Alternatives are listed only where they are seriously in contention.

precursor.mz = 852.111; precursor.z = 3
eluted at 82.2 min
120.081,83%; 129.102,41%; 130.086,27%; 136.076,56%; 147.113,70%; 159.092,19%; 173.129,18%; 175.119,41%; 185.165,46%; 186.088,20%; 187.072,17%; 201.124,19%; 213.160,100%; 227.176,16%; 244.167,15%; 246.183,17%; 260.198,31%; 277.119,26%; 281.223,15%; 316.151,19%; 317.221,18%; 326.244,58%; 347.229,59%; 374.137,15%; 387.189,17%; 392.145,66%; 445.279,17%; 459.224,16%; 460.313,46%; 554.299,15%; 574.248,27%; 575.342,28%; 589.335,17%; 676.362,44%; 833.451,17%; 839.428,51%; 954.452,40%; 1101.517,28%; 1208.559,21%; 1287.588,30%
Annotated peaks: y1 at 147.113, y2 at 246.183, y3 at 317.221, y4 at 445.279, y6 at 589.335, y7 at 676.362, y8 at 839.428, y9 at 954.452, y10 at 1101.517, y12 at 1287.588, b2 at 213.160, b3 at 326.244, y1-H2O at 129.102, y1-NH3 at 130.086, a2 at 185.165, internal LS-CO at 173.129, internal GQ at 186.088, internal GE at 187.072, internal LS at 201.124, internal LI at 227.176, internal EF at 277.119, internal EFD-H2O at 374.137, internal EFD at 392.145, imm F at 120.081, imm Y at 136.076
Best candidate: VLILGSGGLSIGQAGEFDYSGSQAVK with an M+1 precursor
Confidence: 90%
Could also be: -
Formula: C113H181N29O38
Monoisotopic mass: 2552.3122 Da
Intensity explained: 71%
Bonds covered: 12 of 25
Taxon: Homo sapiens
Measured neutral mass: 2553.311 Da (M+1 peak)
Residues whose order the peaks leave open: V1-L2, L4-A14, G15-E16, G21-S22

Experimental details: Taxon: Homo sapiens. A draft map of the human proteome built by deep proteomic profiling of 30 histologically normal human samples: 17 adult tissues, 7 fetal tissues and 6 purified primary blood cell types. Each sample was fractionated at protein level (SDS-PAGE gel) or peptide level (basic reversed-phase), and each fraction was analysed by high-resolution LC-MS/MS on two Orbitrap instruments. Cleavage enzyme: trypsin. The fragments were produced by HCD.